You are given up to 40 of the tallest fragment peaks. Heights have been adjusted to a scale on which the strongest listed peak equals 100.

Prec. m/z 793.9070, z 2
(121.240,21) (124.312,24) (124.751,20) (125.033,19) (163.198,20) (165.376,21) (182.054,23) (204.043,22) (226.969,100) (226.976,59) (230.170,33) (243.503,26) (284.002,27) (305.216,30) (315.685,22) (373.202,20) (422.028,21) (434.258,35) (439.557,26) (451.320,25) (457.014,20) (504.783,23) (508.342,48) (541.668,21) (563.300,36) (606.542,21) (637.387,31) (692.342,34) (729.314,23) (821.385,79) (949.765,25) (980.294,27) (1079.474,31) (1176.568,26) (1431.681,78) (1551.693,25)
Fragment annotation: 451.320: y1; 508.342: y2; 637.387: y3; 434.258: b1; 563.300: b2; 692.342: b3; 821.385: b4; 1079.474: b6; 305.216: tag ion
Hits:
1. (tmtpro)-EEEEEEGK(tmtpro): 99%
PTMs: a TMTpro tag on the N-terminus and a TMTpro tag on K8; Chemical formula: C54[13C]14H109N11[15N]4O27; Calculated monoisotopic mass: 1585.7968 Da; Explained intensity: 30%; Order not fixed by the main ion series: none

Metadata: The sample analysed here came from Rattus norvegicus. The sample: material: whole brain. Peptides were produced with trypsin as the protease. Acquisition: HCD on Orbitrap Fusion.